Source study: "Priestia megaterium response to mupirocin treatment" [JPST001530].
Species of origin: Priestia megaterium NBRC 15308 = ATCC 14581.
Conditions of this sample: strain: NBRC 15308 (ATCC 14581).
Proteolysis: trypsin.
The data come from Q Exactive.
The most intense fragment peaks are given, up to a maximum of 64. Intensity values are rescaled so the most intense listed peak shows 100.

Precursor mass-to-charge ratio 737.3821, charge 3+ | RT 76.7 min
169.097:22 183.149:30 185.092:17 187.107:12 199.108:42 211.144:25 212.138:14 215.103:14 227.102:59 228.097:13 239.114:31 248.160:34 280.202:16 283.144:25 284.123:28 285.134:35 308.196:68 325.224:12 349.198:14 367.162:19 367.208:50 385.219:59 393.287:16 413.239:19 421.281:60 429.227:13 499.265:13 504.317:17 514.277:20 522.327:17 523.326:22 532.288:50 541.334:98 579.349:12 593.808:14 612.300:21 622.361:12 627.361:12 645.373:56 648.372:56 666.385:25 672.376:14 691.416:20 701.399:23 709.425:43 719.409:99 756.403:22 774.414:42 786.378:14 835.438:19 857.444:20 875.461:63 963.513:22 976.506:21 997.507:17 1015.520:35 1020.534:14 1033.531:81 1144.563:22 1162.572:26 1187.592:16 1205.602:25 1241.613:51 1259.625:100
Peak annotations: 169.097 (int. AP), 183.149 (int. PI-CO), 187.107 (a2), 199.108 (int. PE-CO), 211.144 (int. PI), 215.103 (b2), 227.102 (int. PE), 239.114 (int. HT), 248.160 (y2), 284.123 (int. PEG), 285.134 (int. FH), 308.196 (int. PPI), 367.208 (y3-H2O), 385.219 (y3), 421.281 (int. PPIL), 429.227 (y7-H2O++), 499.265 (int. LFHT), 514.277 (y4-H2O), 522.327 (int. PPILT), 532.288 (y4), 579.349 (int. PPILTG), 627.361 (y5-H2O), 645.373 (y5), 756.403 (y6-H2O), 774.414 (y6), 857.444 (y7-H2O), 875.461 (y7), 976.506 (y8), 1015.520 (y9-H2O), 1033.531 (y9), 1144.563 (y10-H2O), 1162.572 (y10), 1241.613 (y11-H2O), 1259.625 (y11)
Candidate sequences:
* VDPPILTGSAPEGTTELFHTK: 99%
Calculated mass: 2209.1267 Da | Precursor error: -1.0 ppm | Cleavages seen: 11 of 20 | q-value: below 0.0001 | Source protein: Asparagine--tRNA ligase (asnS, A0A0B6AUY3) | Residues: 152-172 | Observed mass: 2209.124 Da | Residues the ladder does not order: V1-D2, P3-A10, T20-K21